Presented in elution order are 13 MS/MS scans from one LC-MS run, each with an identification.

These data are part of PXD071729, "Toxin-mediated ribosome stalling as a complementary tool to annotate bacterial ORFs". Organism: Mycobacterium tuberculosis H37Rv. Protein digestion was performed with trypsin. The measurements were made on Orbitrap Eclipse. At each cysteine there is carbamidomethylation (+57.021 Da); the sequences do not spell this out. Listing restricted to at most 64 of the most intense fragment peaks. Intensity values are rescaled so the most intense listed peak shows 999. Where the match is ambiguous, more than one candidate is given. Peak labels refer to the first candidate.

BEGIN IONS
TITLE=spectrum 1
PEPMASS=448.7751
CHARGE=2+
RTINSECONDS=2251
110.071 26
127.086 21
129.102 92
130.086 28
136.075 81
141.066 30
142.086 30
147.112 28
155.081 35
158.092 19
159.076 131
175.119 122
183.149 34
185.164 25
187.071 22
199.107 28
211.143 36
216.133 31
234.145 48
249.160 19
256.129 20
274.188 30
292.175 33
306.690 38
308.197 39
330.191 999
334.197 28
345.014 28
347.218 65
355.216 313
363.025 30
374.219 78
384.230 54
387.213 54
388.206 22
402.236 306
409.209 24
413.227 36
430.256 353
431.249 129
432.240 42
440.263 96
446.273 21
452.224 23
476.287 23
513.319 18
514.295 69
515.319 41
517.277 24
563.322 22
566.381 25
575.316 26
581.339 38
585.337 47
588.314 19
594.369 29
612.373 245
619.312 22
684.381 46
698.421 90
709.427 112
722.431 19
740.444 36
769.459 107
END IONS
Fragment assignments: 175.119 y1, 513.319 y4, 740.444 y7, 384.230 b4, 594.369 b6, 722.431 b7, 158.092 y1-NH3, 566.381 a6, 440.263 parent-NH3²⁺
Rank 1: RGGLPLQR
Conf.: 85%
Mods: none
From protein: Bifunctional (p)ppGpp synthase/hydrolase RelA (relA, P9WHG9)
Residues whose order the peaks leave open: G2-L4, P5-L6

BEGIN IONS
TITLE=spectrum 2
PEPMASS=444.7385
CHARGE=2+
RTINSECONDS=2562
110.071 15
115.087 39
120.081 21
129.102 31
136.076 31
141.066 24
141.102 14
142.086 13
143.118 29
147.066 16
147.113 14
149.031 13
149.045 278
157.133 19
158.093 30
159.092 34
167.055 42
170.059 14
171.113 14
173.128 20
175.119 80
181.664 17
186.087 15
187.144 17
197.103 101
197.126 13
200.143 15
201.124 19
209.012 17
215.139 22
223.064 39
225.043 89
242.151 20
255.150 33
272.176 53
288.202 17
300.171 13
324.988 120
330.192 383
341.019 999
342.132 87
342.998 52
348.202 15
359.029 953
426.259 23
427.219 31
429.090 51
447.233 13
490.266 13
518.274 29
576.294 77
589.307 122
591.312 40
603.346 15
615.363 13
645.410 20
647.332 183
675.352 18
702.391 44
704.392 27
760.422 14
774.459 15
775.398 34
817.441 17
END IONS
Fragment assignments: 175.119 y1, 288.202 y2, 576.294 y4, 647.332 y5, 760.422 y6, 817.441 y7, 242.151 b3, 158.093 y1-NH3
Rank 1: AGIACQLR
Conf.: 90%
Mods: only the fixed ones
From protein: Purine nucleoside phosphorylase Rv2149c (Rv2149c, P9WKD5)
Residues whose order the peaks leave open: C5-Q6

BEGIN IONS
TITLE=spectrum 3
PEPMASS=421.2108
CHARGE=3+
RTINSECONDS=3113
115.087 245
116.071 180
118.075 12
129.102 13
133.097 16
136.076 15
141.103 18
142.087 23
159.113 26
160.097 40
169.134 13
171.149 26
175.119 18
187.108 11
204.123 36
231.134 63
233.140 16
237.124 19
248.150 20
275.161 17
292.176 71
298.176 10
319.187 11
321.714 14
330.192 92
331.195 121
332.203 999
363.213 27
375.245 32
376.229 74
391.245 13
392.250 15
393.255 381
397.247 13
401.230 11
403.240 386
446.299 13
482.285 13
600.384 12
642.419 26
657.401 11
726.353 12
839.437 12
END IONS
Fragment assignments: 175.119 y1, 482.285 y4, 726.353 y6, 839.437 y7, 136.076 Imm-Y
Rank 1: GTTYLEDGLHR
Conf.: 90%
Mods: none
From protein: Type II toxin-antitoxin system VapB family antitoxin (Rv2375, O05823)
Residues whose order the peaks leave open: G1-Y4, E6-D7, G8-H10

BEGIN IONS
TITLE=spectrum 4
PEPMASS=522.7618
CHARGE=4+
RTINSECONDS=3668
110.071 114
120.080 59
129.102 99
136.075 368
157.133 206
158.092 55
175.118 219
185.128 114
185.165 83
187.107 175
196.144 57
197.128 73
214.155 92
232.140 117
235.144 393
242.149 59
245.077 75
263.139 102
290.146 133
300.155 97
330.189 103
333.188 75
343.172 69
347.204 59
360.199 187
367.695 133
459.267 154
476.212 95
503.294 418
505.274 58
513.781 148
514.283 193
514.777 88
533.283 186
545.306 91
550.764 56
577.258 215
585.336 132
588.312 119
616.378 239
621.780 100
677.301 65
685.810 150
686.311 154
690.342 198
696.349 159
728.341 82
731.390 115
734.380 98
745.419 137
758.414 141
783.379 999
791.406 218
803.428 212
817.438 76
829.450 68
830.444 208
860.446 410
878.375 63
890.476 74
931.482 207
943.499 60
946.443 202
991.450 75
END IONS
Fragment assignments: 175.118 y1, 232.140 y2, 360.199 y3, 459.267 y4, 588.312 y5, 758.414 y7, 829.450 y8, 943.499 y9, 343.172 y3-NH3, 991.450 b9-NH3, 621.780 b11-NH3²⁺, 685.810 b13-NH3²⁺, 158.092 a2, 110.071 Imm-H, 686.311 b13-NH3²⁺ isotope
Rank 1: QGQTDHLDLHNAGLEVQGR
Conf.: 90%
Mods: none
From protein: Probable soluble pyridine nucleotide transhydrogenase (sthA, P9WHH5)
Residues whose order the peaks leave open: Q1-H10, G13-L14
Probable co-eluting peptide: VYSYWATR, 2+, precursor 523.26. Ions: 263.139 b2, 347.204 y3, 533.283 y4, 696.349 y5, 783.379 y6, 946.443 y7

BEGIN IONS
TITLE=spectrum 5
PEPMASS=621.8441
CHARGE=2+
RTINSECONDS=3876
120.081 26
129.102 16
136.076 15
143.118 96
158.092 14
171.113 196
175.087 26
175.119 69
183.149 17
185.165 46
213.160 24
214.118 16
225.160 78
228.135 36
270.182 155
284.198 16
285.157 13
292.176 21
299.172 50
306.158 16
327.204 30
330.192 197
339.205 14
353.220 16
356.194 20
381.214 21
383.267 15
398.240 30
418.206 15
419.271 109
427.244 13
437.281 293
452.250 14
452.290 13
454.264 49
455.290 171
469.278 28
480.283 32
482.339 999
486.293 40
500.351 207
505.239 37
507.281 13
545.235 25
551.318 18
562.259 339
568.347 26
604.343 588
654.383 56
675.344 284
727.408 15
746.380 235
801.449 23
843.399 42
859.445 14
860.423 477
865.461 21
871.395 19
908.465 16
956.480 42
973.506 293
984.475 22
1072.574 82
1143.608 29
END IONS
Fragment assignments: 175.119 y1, 418.206 y3, 505.239 y4, 562.259 y5, 675.344 y6, 746.380 y7, 860.423 y8, 973.506 y9, 1072.574 y10, 1143.608 y11, 171.113 b2, 270.182 b3, 383.267 b4, 568.347 b6, 158.092 y1-NH3, 545.235 y5-NH3, 843.399 y8-NH3, 956.480 y9-NH3, 480.283 b5-NH3, 551.318 b6-NH3, 143.118 a2, 185.165 int VL-CO, 213.160 int VL, 228.135 int LN, 284.198 int AVL, 299.172 int LNA, 327.204 int VLN, 356.194 int NAIG, 398.240 int AVLN
Rank 1: VAVLNAIGSNER
Conf.: 99%
Mods: none
From protein: Uncharacterized protein Rv2715 (Rv2715, P9WNH3)
Residues whose order the peaks leave open: N10-E11

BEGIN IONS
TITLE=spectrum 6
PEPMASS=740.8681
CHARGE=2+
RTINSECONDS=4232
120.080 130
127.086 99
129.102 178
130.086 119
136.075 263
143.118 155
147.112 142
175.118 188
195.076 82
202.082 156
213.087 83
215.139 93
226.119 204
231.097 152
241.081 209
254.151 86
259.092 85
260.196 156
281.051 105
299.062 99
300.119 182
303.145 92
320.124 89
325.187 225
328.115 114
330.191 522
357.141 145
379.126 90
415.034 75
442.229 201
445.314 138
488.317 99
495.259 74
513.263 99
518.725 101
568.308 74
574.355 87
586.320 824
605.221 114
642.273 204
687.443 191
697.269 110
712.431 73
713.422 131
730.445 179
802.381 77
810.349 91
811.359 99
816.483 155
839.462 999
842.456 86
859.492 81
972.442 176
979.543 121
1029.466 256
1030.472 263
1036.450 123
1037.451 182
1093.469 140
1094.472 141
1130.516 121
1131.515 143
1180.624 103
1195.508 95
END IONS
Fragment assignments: 147.112 y1, 586.320 y6, 839.462 y9, 357.141 b4, 642.273 b7, 129.102 y1-H2O, 130.086 y1-NH3, 568.308 y6-H2O, 254.151 int PGV, 300.119 int DPS, 325.187 int GLPG
Rank 1: GDPSDGLPGVPGVGEK
Conf.: 90%
Mods: none
From protein: 5'-3' exonuclease (Rv2090, P9WNU3)
Residues whose order the peaks leave open: G1-S4, D5-L7, P8-V10, P11-E15

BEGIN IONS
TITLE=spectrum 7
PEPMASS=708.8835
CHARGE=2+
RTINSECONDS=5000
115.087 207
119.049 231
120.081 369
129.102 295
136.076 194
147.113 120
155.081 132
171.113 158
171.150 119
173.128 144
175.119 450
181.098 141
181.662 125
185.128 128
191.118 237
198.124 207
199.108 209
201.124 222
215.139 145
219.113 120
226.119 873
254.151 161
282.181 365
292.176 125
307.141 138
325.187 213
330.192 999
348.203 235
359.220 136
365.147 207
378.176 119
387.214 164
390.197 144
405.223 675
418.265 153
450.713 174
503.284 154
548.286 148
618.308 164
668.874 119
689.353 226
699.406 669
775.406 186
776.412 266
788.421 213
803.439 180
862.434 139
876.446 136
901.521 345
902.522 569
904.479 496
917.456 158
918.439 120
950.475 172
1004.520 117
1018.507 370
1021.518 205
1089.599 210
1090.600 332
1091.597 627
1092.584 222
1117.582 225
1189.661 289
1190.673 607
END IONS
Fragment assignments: 147.113 y1, 390.197 y3, 503.284 y4, 618.308 y5, 689.353 y6, 788.421 y7, 917.456 y8, 1018.507 y9, 1117.582 y10, 201.124 b2, 129.102 y1-H2O, 450.713 y8-NH3²⁺, 282.181 b3-H2O, 173.128 a2
Rank 1: LSVVTEVADIQDK
Conf.: 99%
Mods: none
From protein: 3-hydroxyacyl-thioester dehydratase Y (htdY, I6YBZ8)
Residues whose order the peaks leave open: L1-S2, Q11-D12

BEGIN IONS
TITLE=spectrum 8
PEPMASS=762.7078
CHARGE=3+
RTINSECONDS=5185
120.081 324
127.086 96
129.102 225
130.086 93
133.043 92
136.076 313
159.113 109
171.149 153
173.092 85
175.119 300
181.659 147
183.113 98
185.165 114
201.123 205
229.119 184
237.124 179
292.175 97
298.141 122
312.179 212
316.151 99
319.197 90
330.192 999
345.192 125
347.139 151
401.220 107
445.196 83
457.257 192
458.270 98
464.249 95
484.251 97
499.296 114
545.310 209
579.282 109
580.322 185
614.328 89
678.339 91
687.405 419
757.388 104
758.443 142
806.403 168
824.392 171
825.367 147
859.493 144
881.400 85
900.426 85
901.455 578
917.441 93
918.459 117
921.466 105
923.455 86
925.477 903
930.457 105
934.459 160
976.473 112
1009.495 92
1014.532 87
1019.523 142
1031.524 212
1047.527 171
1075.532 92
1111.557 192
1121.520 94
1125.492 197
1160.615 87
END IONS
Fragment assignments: 319.197 y3, 687.405 y7, 758.443 y8, 859.493 y9, 1019.523 y10, 757.388 b9, 129.102 y1-H2O, 130.086 y1-NH3, 201.123 y2-NH3, 171.149 a2, 120.081 Imm-F, 133.043 Imm-C(cam), 136.076 Imm-Y
Rank 1: VVSASANGAYAEFCTAPASLTAK
Conf.: 90%
Mods: only the fixed ones
From protein: Probable quinone reductase Qor (NADPH:quinone reductase) (Zeta-crystallin homolog protein) (qor, O53146)
Residues whose order the peaks leave open: V1-A9, Y10-F13, P17-L20, T21-K23

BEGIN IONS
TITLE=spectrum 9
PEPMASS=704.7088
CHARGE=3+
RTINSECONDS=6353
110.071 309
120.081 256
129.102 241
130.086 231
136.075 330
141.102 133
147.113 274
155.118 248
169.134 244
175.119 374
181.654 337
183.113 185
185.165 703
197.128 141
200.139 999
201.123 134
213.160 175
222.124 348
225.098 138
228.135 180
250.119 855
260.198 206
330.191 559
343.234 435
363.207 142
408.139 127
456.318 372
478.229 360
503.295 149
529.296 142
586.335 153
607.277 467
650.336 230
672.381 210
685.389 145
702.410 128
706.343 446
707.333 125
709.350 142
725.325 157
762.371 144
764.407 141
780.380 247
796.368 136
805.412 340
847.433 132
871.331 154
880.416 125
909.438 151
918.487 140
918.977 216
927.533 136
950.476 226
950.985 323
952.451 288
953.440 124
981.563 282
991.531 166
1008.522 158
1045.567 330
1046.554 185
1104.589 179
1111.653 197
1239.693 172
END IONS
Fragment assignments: 175.119 y1, 503.295 y4, 650.336 y5, 991.531 y8, 1104.589 y9, 764.407 y13²⁺, 950.476 y17²⁺, 213.160 b2, 1008.522 b10, 805.412 b15²⁺, 586.335 y5-CH4SO, 927.533 y8-CH4SO, 1111.653 y10-CH4SO, 918.487 y17-CH4SO²⁺, 185.165 a2, 110.071 Imm-H, 950.985 y17²⁺ isotope
Rank 1: VLSGLDSHQAIDLLM[Oxidation]SQLR
Conf.: 90%
Mods: oxidation on M15
From protein: Transcription termination factor Rho (rho, P9WHF3)
Residues whose order the peaks leave open: V1-L2, S3-D6, S7-A10, D12-L14, S16-L18

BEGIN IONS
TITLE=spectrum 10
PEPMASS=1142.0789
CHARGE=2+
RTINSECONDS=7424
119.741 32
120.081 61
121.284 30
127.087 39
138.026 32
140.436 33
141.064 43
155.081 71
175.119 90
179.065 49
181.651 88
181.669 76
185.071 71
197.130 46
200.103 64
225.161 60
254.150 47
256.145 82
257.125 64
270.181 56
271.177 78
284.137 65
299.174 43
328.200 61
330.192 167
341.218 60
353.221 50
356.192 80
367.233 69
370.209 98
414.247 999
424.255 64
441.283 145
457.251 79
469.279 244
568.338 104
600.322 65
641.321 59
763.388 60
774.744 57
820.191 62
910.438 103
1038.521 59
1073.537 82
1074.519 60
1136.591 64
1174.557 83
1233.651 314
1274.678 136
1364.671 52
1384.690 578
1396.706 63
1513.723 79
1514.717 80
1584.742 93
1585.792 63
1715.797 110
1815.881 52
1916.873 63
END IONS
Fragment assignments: 175.119 y1, 414.247 y4, 763.388 y7, 910.438 y8, 1174.557 y10, 1384.690 y12, 1513.723 y13, 1584.742 y14, 1715.797 y15, 200.103 b3, 299.174 b4, 356.192 b5, 469.279 b6, 568.338 b7, 271.177 a4, 328.200 a5, 441.283 a6, 270.181 int VGL, 341.218 int AVGL, 120.081 Imm-F, 1514.717 y13 isotope
Rank 1: AGAVGLVMAEPLTYFFSDPAAR
Conf.: 99%
Mods: none
From protein: HTH-type transcriptional regulator Rv3575c (Rv3575c, P96857)
Residues whose order the peaks leave open: A1-A3, P11-L12, T13-Y14, F16-D18, P19-A21

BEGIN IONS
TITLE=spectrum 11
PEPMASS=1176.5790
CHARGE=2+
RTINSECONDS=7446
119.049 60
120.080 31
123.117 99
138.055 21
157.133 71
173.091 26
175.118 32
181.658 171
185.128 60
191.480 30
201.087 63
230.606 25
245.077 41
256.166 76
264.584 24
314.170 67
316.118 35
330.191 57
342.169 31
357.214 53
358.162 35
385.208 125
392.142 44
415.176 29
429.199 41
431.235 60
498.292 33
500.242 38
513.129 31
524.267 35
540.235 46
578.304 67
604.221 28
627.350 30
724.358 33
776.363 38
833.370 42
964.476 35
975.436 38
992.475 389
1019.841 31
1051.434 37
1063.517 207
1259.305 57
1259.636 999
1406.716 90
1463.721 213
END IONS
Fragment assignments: 175.118 y1, 431.235 y5, 578.304 y6, 992.475 y9, 1063.517 y10, 1259.636 y12, 1406.716 y13, 1463.721 y14, 185.128 b2, 256.166 b3, 385.208 b4, 498.292 b5, 724.358 b7-H2O, 157.133 a2, 357.214 a4, 173.091 int AE-CO, 201.087 int AE, 245.077 int DE, 314.170 int LAE, 358.162 int EID, 392.142 int DEF, 415.176 int PWM, 429.199 int AEID, 120.080 Imm-F
Rank 1: ALAEIDEFGFPVAPWMFGAAGR
Conf.: 99%
Mods: none
From protein: propanoyl-CoA C-acyltransferase (ltp1, O33332)
Residues whose order the peaks leave open: A1-L2, D6-F8, P11-V12, P14-M16, G18-G21

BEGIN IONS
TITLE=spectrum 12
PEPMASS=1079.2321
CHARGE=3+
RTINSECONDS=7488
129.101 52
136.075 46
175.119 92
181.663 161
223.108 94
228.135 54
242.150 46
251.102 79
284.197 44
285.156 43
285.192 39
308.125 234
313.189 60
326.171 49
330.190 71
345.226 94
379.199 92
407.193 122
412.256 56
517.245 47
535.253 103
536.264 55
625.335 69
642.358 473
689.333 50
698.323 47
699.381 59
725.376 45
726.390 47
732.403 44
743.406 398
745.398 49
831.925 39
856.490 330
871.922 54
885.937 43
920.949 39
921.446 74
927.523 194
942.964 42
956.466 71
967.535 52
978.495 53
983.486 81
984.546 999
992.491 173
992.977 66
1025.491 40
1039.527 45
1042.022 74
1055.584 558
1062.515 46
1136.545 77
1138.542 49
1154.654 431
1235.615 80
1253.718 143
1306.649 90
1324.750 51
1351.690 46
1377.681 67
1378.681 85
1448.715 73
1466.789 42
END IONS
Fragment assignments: 175.119 y1, 345.226 y3, 642.358 y6, 743.406 y7, 856.490 y8, 927.523 y9, 984.546 y10, 1055.584 y11, 1154.654 y12, 1253.718 y13, 1324.750 y14, 251.102 b2, 308.125 b3, 407.193 b4, 535.253 b5, 920.949 b18²⁺, 956.466 b19²⁺, 625.335 y6-NH3, 517.245 b5-H2O, 223.108 a2, 379.199 a4, 228.135 int VQ, 242.150 int VAA, 285.156 int GVQ, 313.189 int VAAA, 326.171 int PDL, 136.075 Imm-Y, 921.446 b18²⁺ isotope
Rank 1: SYGVQPDLVIGHSMGEVAAAVVAGALTPAEGLR
Conf.: 99%
Mods: none
From protein: Phenolphthiocerol/phthiocerol polyketide synthase subunit B (ppsB, P9WQE5)
Residues whose order the peaks leave open: S1-Y2, P6-A18, P28-E30, G31-L32

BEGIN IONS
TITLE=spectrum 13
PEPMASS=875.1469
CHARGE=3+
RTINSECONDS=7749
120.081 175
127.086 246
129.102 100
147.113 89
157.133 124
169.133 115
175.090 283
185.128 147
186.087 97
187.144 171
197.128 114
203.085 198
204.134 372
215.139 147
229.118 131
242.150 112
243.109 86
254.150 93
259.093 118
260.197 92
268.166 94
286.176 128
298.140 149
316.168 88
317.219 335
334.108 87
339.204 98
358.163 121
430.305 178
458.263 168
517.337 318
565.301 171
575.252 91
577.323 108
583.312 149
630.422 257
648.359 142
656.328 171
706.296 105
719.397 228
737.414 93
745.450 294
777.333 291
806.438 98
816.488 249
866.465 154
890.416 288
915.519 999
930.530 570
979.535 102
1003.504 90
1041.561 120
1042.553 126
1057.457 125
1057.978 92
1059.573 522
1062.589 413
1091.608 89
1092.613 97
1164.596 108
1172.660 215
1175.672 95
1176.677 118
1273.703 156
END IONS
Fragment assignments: 147.113 y1, 260.197 y2, 577.323 y5, 648.359 y6, 719.397 y7, 915.519 y9, 458.263 y9²⁺, 1062.589 y10, 1175.672 y11, 185.128 b2, 286.176 b3, 583.312 b6, 1091.608 b12, 129.102 y1-H2O, 316.168 y6-NH3²⁺, 268.166 b3-H2O, 565.301 b6-H2O, 157.133 a2, 242.150 int GIA, 298.140 int PEA, 339.204 int APGI, 358.163 int VEE, 120.081 Imm-F, 1092.613 b12 isotope, 1176.677 y11 isotope
Rank 1: ALTPEAPGIAGIVEELFPVAATTDLK
Conf.: 90%
Mods: none
From protein: Uncharacterized protein (Rv1874, O07755)
Residues whose order the peaks leave open: A1-L2, P4-A6, P7-I12, V13-E15, P18-V19, T22-D24